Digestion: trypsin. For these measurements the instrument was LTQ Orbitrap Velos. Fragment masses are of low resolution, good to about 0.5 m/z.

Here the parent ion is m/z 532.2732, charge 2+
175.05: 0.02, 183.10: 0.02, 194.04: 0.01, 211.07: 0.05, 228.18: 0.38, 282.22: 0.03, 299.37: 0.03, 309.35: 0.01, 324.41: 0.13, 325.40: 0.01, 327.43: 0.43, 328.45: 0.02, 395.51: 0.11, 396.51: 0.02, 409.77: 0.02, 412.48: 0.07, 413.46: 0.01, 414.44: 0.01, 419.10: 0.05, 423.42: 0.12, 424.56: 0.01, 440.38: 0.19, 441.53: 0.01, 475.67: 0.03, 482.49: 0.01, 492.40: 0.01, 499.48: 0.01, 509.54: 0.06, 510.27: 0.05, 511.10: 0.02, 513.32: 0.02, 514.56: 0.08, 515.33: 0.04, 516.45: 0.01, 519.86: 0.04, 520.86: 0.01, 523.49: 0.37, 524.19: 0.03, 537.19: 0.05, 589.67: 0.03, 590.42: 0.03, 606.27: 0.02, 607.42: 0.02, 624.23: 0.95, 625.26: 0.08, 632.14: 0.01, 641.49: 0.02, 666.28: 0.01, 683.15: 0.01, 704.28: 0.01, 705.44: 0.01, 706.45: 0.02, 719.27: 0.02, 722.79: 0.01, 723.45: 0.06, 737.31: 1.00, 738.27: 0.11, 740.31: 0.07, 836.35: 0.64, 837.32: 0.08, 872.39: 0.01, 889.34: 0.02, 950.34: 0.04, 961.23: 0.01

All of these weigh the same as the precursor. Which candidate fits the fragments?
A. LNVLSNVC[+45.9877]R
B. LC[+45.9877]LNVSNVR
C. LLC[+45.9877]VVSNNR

A = LNVLSNVC[+45.9877]R.

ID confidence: 99%
Fragment annotation: 211.07 [b2-NH3]; 228.18 [b2]; 299.37 [a3]; 324.41 [y2]; 327.43 [b3]; 423.42 [y3 or b4-NH3]; 440.38 [b4]; 441.53 [b4+i]; 475.67 [y8(2+)]; 510.27 [b5-NH3]; 511.10 [b5-NH3+i]; 523.49 [p-H2O(2+)]; 537.19 [y4]; 624.23 [y5]; 625.26 [y5+i]; 641.49 [b6]; 723.45 [b7-NH3]; 737.31 [y6]; 738.27 [y6+i]; 740.31 [b7]; 836.35 [y7]; 837.32 [y7+i]; 889.34 [b8]; 950.34 [y8]